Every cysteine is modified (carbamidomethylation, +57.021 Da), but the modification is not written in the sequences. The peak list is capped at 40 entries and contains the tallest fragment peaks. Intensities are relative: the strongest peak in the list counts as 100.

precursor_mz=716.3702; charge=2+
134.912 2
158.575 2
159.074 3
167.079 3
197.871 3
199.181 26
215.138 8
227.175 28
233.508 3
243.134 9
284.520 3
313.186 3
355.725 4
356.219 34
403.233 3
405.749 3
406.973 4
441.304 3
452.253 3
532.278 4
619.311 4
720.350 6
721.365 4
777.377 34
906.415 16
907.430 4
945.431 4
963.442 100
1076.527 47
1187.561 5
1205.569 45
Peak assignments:
403.233,y_3+
532.278,y_4+
619.311,y_5+
720.350,y_6+
777.377,y_7+
906.415,y_8+
963.442,y_9+
1076.527,y_10+
1205.569,y_11+
227.175,b_2+
356.219,b_3+
945.431,y_9-H2O+
1187.561,y_11-H2O+
199.181,a_2+
215.138,internal-LE-CO
243.134,internal-LE
Putative peptide: ILEIGEGTSEVQ(+0.98)R (fairly confident)
Modified residues: deamidation on Q12
Monoisotopic mass: 1430.7253 Da
Precursor mass error: +0.4 ppm
Matched intensity: 89%
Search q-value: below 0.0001
Organism: Ferrimicrobium acidiphilum
Measured neutral mass: 1430.726 Da
Residues the ladder does not order: V11-R13

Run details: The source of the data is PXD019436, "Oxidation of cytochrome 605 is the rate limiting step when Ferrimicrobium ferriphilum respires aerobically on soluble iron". In terms of species, the sample is from Ferrimicrobium acidiphilum DSM 19497. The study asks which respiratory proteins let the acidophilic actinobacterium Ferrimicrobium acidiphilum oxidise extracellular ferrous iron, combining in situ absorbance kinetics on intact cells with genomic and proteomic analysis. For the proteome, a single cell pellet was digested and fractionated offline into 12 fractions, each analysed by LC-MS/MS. Recorded for this sample: strain: DSM 19497; material: cells. Proteins were cut into peptides with trypsin. Instrument and fragmentation method: Orbitrap Fusion, HCD.